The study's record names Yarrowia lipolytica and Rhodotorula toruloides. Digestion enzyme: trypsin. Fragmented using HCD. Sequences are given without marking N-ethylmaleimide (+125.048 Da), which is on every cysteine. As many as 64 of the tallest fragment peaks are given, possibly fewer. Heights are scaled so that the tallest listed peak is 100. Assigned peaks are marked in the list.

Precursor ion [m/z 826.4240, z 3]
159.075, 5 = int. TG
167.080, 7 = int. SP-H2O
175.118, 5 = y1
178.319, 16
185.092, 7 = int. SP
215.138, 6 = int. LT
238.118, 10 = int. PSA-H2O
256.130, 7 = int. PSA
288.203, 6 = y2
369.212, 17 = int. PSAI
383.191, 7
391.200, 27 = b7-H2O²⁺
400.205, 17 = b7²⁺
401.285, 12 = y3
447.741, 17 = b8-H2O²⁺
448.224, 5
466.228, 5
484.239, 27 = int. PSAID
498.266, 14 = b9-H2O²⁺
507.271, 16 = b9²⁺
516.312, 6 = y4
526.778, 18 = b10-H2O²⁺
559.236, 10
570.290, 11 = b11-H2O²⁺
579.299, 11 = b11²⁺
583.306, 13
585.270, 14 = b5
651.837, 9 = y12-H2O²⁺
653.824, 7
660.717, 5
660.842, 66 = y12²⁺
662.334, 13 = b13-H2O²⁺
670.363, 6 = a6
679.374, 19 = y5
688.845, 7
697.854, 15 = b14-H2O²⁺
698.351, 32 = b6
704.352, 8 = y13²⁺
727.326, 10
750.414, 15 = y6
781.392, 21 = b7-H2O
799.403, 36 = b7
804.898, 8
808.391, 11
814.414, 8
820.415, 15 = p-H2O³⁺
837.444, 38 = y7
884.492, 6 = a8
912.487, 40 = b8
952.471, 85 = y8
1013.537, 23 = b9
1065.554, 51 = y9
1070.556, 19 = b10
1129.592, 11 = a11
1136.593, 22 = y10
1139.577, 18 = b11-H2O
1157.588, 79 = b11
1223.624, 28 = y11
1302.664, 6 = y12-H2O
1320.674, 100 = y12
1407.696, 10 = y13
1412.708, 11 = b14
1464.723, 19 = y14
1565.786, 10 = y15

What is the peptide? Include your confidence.
RDANQLTLTGSPSAIDSAYDIIR - 99%

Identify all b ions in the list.
b5, b6, b7, b8, b9, b10, b11 and b14.

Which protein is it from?
K Homology domain-containing protein (AAT19DRAFT_13109, A0A2T0ADL2, Rhodotorula toruloides), residues 1323 to 1345; the same sequence is also encoded elsewhere (other genes: 2).

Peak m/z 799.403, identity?
The m/z 799.403 peak is b7, meaning the first 7 residues (RDANQLT), charge 1+.

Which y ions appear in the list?
y1, y2, y3, y4, y5, y6, y7, y8, y9, y10, y11, y12, y13, y14 and y15.